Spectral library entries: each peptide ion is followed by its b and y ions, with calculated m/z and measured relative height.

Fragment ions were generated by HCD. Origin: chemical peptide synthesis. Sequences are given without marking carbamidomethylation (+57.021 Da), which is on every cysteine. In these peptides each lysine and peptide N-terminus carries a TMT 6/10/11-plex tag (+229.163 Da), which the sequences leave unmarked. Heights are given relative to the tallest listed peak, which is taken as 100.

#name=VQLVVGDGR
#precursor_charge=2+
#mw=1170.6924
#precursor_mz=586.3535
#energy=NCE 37
- 175.119 / 9% (y1)
- 232.140 / 100% (y2)
- 329.239 / 20% (b1)
- 347.167 / 2% (y3)
- 404.189 / 4% (y4)
- 457.297 / 25% (b2)
- 503.257 / 5% (y5)
- 570.381 / 28% (b3)
- 602.326 / 5% (y6)
- 669.450 / 26% (b4)
- 715.410 / 6% (y7)
- 768.518 / 8% (b5)
- 825.540 / 3% (b6)
- 843.468 / 10% (y8)
- 940.567 / 18% (b7)

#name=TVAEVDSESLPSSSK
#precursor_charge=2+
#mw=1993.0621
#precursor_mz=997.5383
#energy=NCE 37
- 331.218 / 49% (b1)
- 376.276 / 28% (y1)
- 430.286 / 41% (b2)
- 463.308 / 17% (y2)
- 501.323 / 29% (b3)
- 550.340 / 15% (y3)
- 630.366 / 54% (b4)
- 637.372 / 6% (y4)
- 729.434 / 15% (b5)
- 734.425 / 100% (y5)
- 844.461 / 35% (b6)
- 847.509 / 10% (y6)
- 931.493 / 7% (b7)
- 934.541 / 12% (y7)
- 1060.536 / 11% (b8)
- 1063.583 / 3% (y8)
- 1147.568 / 14% (b9)
- 1150.615 / 10% (y9)
- 1260.652 / 5% (b10)
- 1265.642 / 4% (y10)
- 1364.711 / 2% (y11)
- 1493.753 / 1% (y12)
- 1564.790 / 1% (y13)

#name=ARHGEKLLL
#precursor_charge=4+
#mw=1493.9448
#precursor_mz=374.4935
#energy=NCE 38
- 132.102 / 45% (y1)
- 198.794 / 2% (b3+++)
- 229.158 / 12% (b2++)
- 245.186 / 9% (y2)
- 260.815 / 9% (b5+++)
- 297.687 / 8% (b3++)
- 301.207 / 4% (b1)
- 326.198 / 15% (b4++)
- 379.901 / 100% (b6+++)
- 390.719 / 65% (b5++)
- 417.596 / 35% (b7+++)
- 455.291 / 6% (b8+++)
- 457.308 / 10% (b2)
- 569.348 / 7% (b6++)
- 625.890 / 2% (b7++)
- 780.431 / 8% (b5)

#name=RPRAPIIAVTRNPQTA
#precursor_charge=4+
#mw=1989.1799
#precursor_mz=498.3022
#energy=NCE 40
- 191.103 / 43% (y2)
- 193.639 / 1% (b1++)
- 237.492 / 2% (b4+++)
- 269.843 / 14% (b5+++)
- 307.538 / 29% (b6+++)
- 320.216 / 12% (b3++)
- 345.233 / 25% (b7+++)
- 355.735 / 9% (b4++)
- 368.912 / 28% (b8+++)
- 386.271 / 9% (b1)
- 401.934 / 2% (b9+++)
- 404.261 / 13% (b5++)
- 416.214 / 3% (y4)
- 460.803 / 100% (b6++)
- 483.324 / 2% (b2)
- 487.651 / 49% (b11+++)
- 517.345 / 58% (b7++)
- 525.665 / 85% (b12+++)
- 552.864 / 73% (b8++)
- 558.016 / 43% (b13+++)
- 600.702 / 38% (b14+++)
- 602.398 / 13% (b9++)
- 639.425 / 2% (b3)
- 652.922 / 7% (b10++)
- 686.358 / 4% (y6)
- 710.462 / 2% (b4)
- 730.972 / 3% (b11++)
- 787.406 / 15% (y7)
- 886.474 / 7% (y8)
- 920.599 / 2% (b6)
- 957.511 / 4% (y9)

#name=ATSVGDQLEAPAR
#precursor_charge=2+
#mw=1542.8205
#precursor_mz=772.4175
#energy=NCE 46
- 175.119 / 100% (y1)
- 246.156 / 6% (y2)
- 301.207 / 66% (b1)
- 343.209 / 44% (y3)
- 402.255 / 42% (b2)
- 414.246 / 89% (y4)
- 489.287 / 69% (b3)
- 543.289 / 7% (y5)
- 588.355 / 31% (b4)
- 645.377 / 23% (b5)
- 656.373 / 6% (y6)
- 760.404 / 71% (b6)
- 784.431 / 35% (y7)
- 888.462 / 31% (b7)
- 899.458 / 2% (y8)
- 956.480 / 5% (y9)
- 1001.547 / 5% (b8)
- 1055.548 / 2% (y10)
- 1130.589 / 3% (b9)
- 1142.580 / 2% (y11)
- 1243.628 / 2% (y12)
- 1369.716 / 1% (b12)

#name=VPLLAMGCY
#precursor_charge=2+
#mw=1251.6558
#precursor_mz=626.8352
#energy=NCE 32
- 182.081 / 6% (y1)
- 329.239 / 26% (b1)
- 342.112 / 21% (y2)
- 399.133 / 6% (y3)
- 426.291 / 1% (b2)
- 530.174 / 4% (y4)
- 539.375 / 18% (b3)
- 652.460 / 46% (b4)
- 723.497 / 100% (b5)
- 854.537 / 26% (b6)
- 911.559 / 37% (b7)
- 924.432 / 1% (y8)
- 1071.589 / 5% (b8)

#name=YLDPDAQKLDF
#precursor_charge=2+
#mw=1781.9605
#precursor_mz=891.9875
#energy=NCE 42
- 393.234 / 54% (b1)
- 506.318 / 22% (b2)
- 621.345 / 100% (b3)
- 695.393 / 2% (b8++)
- 695.874 / 2% (y10++)
- 751.455 / 11% (y4)
- 809.448 / 3% (b10++)
- 833.424 / 21% (b5)
- 879.514 / 2% (y5)
- 904.461 / 5% (b6)
- 950.551 / 12% (y6)
- 1032.520 / 5% (b7)
- 1065.578 / 2% (y7)
- 1162.631 / 15% (y8)
- 1277.657 / 2% (y9)

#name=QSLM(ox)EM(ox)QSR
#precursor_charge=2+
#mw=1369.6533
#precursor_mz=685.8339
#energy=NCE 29
- 175.119 / 33% (y1)
- 358.229 / 100% (b1)
- 537.245 / 67% (y4)
- 558.345 / 33% (b3)
- 834.423 / 67% (b5)
- 1013.439 / 67% (y8)

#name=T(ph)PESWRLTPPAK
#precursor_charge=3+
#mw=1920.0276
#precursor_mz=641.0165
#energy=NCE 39
- 272.686 / 11% (y3++)
- 321.213 / 39% (y4++)
- 376.276 / 26% (y1)
- 411.184 / 47% (b1)
- 447.313 / 9% (y2)
- 506.329 / 4% (y7++)
- 533.750 / 8% (b6++)
- 544.366 / 33% (y3)
- 590.292 / 1% (b7++)
- 599.369 / 10% (y8++)
- 637.280 / 6% (b3)
- 641.418 / 69% (y4)
- 642.885 / 32% (y9++)
- 707.406 / 6% (y10++)
- 742.466 / 10% (y5)
- 755.933 / 100% (y11++)
- 855.550 / 10% (y6)

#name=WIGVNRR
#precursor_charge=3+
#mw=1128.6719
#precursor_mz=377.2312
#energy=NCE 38
- 166.114 / 2% (y2++)
- 175.119 / 100% (y1)
- 223.135 / 4% (y3++)
- 272.669 / 4% (y4++)
- 301.180 / 13% (y5++)
- 357.722 / 23% (y6++)
- 416.250 / 84% (b1)
- 445.263 / 23% (y3)
- 529.334 / 21% (b2)
- 544.331 / 2% (y4)
- 586.355 / 59% (b3)
- 601.353 / 12% (y5)
- 685.423 / 8% (b4)
- 714.437 / 8% (y6)
- 799.466 / 3% (b5)